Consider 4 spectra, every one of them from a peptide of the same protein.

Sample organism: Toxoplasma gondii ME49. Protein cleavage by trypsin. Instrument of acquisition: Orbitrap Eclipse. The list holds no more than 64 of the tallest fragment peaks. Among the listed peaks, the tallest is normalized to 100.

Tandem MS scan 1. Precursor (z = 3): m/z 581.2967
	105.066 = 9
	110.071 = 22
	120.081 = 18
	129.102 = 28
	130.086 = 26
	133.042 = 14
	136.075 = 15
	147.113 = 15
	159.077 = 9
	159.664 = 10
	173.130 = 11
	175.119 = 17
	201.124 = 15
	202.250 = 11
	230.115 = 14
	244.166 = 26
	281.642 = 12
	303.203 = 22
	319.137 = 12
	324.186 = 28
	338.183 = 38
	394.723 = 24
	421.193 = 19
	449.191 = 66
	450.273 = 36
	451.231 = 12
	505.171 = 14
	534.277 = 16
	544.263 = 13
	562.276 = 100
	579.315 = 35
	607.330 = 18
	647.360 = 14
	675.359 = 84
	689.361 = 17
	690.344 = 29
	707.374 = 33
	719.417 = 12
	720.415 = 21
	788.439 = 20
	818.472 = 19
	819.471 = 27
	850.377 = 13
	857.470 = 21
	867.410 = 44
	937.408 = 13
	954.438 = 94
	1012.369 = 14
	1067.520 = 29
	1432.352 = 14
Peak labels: H immonium at 110.071 | F immonium at 120.081 | y1-H2O at 129.102 | y1-NH3 at 130.086 | C(cam) immonium at 133.042 | y1 at 147.113 | int(LS-CO) at 173.130 | int(LS) at 201.124 | b5 2+ at 281.642 | y3 at 303.203 | b6 2+ at 338.183 | b7 2+ at 394.723 | a4 at 421.193 | b4 at 449.191 | y4 at 450.273 | int(SC[+57.0215]QE) at 505.171 | a5 at 534.277 | b5-H2O at 544.263 | b5 at 562.276 | y5 at 579.315 | a6 at 647.360 | b6 at 675.359 | y6-H2O at 689.361 | y6-NH3 at 690.344 | y6 at 707.374 | b7 at 788.439 | y7-NH3 at 850.377 | b8-H2O at 857.470 | y7 at 867.410 | y8-NH3 at 937.408 | y8 at 954.438 | y9 at 1067.520
Candidate sequences:
1. SSHHILLSC[+57.0215]QEFGVK, 0.99

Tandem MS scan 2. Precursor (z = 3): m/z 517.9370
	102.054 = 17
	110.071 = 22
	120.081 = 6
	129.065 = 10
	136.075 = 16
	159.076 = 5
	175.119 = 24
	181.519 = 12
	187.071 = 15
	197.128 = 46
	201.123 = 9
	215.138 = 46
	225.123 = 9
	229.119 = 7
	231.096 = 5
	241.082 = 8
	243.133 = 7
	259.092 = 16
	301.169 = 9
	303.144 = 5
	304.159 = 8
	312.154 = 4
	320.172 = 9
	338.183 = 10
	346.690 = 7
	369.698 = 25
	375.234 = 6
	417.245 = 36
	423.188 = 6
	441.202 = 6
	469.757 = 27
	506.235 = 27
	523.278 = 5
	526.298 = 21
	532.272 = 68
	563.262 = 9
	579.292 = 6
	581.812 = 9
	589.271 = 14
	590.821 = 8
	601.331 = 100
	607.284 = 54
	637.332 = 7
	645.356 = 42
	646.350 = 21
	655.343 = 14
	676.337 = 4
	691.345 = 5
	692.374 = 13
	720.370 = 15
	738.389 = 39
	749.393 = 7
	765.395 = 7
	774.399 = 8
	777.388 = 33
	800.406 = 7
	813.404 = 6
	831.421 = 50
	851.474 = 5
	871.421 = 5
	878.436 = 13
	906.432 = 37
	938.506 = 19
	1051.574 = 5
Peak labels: a1 at 102.054 | H immonium at 110.071 | y1 at 175.119 | a2 at 215.138 | b2-H2O at 225.123 | b2 at 243.133 | y5 2+ at 301.169 | int(SIH-H2O) at 320.172 | int(SIH) at 338.183 | y6 2+ at 369.698 | y3 at 375.234 | y8 2+ at 469.757 | y9 2+ at 526.298 | y10-H2O 2+ at 581.812 | y10 2+ at 590.821 | y5 at 601.331 | y11 2+ at 655.343 | y6 at 738.389 | y7 at 851.474 | y8 at 938.506
Candidate sequences:
1. EIEELSIHPEISR, 0.99

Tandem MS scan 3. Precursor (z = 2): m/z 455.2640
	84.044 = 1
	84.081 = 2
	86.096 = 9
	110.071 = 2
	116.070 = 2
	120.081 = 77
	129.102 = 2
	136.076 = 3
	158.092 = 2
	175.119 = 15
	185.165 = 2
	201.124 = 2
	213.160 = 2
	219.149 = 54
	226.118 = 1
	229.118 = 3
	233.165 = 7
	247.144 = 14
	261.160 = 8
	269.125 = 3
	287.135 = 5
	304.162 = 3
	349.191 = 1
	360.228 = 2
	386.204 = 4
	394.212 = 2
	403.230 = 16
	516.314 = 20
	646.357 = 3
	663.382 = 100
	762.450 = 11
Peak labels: E-H2O immonium at 84.044 | L/I immonium at 86.096 | F immonium at 120.081 | y1-NH3 at 158.092 | y1 at 175.119 | int(LV-CO) at 185.165 | int(VE-CO) at 201.124 | int(LV) at 213.160 | a2 at 219.149 | int(VE) at 229.118 | int(FL-CO) at 233.165 | b2 at 247.144 | int(FL) at 261.160 | y2-NH3 at 287.135 | y2 at 304.162 | int(VFL) at 360.228 | y3-NH3 at 386.204 | b3 at 394.212 | y3 at 403.230 | y4 at 516.314 | y5-NH3 at 646.357 | y5 at 663.382 | y6 at 762.450
Candidate sequences:
1. FVFLVER, 0.99

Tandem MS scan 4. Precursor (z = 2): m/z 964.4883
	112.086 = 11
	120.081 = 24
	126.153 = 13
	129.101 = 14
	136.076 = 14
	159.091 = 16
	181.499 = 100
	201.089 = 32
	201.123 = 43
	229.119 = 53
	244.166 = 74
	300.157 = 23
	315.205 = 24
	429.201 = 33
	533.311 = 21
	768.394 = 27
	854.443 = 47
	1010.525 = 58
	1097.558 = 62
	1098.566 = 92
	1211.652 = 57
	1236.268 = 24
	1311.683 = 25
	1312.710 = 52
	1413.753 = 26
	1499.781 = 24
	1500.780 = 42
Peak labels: F immonium at 120.081 | int(AE) at 201.089 | a2 at 201.123 | b2 at 229.119 | y2 at 244.166 | b3 at 300.157 | y3 at 315.205 | b4 at 429.201 | y5 at 533.311 | y8 at 854.443 | y10 at 1010.525 | y11 at 1097.558 | y13 at 1311.683 | y15 at 1499.781 | y15 isotope at 1500.780
Candidate sequences:
1. DIAESTTLSGVSSFFAAPK, 0.99

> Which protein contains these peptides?
Replication factor C subunit 5, putative (TGME49_273950, A0A125YX48).

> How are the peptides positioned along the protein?
EIEELSIHPEISR (11-23), SSHHILLSCQEFGVK (85-99), DIAESTTLSGVSSFFAAPK (110-128), FVFLVER (167-173).

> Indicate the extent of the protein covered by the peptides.
Coverage by residue: 54 of 396 (14%).